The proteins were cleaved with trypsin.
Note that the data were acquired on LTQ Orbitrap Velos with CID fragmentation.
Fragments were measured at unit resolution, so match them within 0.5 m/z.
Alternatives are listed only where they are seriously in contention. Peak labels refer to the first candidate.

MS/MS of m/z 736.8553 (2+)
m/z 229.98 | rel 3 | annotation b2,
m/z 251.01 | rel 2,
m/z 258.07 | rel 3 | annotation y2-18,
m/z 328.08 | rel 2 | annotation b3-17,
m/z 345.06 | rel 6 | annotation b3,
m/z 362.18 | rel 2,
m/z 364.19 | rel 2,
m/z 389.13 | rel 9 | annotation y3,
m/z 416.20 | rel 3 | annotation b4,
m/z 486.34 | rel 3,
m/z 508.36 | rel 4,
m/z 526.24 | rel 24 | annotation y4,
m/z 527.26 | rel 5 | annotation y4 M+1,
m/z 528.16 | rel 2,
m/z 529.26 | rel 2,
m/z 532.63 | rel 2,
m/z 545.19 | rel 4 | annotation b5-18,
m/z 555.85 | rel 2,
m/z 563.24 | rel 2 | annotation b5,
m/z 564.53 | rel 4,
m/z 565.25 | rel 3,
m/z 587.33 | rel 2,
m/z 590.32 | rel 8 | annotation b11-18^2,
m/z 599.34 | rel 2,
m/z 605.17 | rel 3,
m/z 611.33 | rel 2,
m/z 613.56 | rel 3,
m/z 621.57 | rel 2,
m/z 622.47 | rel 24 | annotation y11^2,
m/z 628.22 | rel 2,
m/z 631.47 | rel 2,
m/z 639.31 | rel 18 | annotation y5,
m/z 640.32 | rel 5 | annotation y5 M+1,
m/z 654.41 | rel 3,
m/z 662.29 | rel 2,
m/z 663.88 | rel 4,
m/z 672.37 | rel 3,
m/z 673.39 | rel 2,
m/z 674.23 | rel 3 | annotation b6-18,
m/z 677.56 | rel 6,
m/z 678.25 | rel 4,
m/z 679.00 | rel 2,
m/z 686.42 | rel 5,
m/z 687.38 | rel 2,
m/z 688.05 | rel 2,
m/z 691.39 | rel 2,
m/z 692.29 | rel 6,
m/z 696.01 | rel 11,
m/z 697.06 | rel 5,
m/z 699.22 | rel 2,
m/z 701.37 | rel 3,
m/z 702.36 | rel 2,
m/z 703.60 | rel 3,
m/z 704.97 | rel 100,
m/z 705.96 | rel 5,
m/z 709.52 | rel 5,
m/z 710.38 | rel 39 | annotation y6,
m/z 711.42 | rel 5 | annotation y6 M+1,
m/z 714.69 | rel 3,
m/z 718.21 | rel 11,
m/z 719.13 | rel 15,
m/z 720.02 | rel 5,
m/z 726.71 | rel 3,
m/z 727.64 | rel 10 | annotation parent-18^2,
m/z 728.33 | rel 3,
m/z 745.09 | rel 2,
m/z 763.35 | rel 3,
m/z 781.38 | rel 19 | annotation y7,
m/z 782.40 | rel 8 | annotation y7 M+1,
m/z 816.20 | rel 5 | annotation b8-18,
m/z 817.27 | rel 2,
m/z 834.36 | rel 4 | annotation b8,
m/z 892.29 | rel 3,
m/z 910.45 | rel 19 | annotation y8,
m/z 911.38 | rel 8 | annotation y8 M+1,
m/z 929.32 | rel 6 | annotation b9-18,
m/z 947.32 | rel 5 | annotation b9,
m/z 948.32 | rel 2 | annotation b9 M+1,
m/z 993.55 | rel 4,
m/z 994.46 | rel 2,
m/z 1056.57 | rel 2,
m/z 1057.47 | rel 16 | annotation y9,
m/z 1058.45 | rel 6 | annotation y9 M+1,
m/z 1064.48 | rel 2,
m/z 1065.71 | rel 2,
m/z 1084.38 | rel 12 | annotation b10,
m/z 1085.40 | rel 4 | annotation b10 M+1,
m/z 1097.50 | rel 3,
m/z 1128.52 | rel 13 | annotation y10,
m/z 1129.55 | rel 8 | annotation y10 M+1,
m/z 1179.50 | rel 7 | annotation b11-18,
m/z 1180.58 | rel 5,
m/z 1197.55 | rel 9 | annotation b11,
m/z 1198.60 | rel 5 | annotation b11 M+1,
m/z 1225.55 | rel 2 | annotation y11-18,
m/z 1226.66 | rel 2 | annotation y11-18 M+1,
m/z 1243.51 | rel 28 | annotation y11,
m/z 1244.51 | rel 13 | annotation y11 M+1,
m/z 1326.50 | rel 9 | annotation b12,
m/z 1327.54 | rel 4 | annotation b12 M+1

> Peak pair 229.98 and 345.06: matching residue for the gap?
It works out to 115.08, which fits aspartate (D) (residue mass 115.03).

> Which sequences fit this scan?
TQDAM(ox)EAALHLEK - very high